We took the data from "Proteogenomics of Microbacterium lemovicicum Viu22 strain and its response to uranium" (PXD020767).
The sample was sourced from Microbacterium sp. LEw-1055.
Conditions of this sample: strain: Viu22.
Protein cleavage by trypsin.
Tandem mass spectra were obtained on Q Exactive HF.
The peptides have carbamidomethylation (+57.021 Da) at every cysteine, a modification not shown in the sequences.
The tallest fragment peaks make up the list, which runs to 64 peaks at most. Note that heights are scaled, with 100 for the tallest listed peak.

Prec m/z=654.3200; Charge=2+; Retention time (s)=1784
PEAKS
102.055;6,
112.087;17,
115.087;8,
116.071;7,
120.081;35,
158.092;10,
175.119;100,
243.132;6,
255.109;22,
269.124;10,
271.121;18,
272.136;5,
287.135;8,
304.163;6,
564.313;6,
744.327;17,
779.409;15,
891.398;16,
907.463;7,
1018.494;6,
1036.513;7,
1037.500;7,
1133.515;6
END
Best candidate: DREQSQFLER - high
Calculated mass: 1306.6266 Da | Mass error: -0.9 ppm | Explained intensity: 86% | Backbone bonds with an ion: 7 of 9 | Residues the ladder does not order: D1-R2, S5-Q6
Fragment matches: 175.12 = y1 +R | 304.16 = y2 +E | 564.31 = y4 +FL | 779.41 = y6 +SQ | 907.46 = y7 +Q | 1036.51 = y8 +E | 272.14 = b2 +DR | 744.33 = b6 | 891.40 = b7 +F | 1133.52 = b9 +LE | 158.09 = y1-NH3 | 287.14 = y2-NH3 | 1018.49 = y8-H2O | 255.11 = b2-NH3 | 243.13 = int(LE) | 102.06 = immonium E | 112.09 = immonium R-NH3 | 120.08 = immonium F